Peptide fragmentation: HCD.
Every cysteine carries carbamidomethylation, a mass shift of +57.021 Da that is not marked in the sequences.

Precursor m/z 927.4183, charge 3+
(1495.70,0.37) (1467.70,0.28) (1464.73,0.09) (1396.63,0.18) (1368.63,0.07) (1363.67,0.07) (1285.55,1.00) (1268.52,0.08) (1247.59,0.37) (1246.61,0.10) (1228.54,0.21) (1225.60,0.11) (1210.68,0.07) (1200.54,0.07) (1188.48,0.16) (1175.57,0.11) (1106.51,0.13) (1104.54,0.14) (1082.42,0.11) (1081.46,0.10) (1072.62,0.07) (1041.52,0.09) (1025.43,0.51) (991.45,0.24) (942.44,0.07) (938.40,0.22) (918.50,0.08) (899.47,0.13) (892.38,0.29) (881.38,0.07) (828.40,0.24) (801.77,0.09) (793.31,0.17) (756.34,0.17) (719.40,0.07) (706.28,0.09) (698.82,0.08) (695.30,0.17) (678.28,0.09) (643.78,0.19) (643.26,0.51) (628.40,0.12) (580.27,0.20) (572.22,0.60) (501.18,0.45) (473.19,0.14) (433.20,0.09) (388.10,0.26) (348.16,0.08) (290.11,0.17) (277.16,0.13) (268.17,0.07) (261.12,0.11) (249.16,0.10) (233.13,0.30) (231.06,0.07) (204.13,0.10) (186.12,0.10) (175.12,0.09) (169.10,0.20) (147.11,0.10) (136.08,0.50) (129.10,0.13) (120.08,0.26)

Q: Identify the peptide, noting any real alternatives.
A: GSYFNPGSRDFPAVPYSGWDFNDGK
Certainty: 0.99

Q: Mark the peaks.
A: y11 1285.55, y9 1025.43, imm. Y 136.08, b14 1495.70, internal PY-CO 233.13, a14 1467.70, imm. F 120.08, y8 938.40, b11 1228.54, internal PA 169.10, y5 580.27, b13 1396.63, y6 695.30, b8-NH3 793.31, b3-H2O 290.11, y1-H2O 129.10, y20^2 1106.51, internal PY 261.12, y2-H2O 186.12, y1 147.11, y2 204.13, b10 1081.46, y4 433.20, b7-NH3 706.28, y11-NH3 1268.52, y6^2 348.16, b13^2 698.82, internal PAV 268.17, y7 881.38, a13 1368.63, a11 1200.54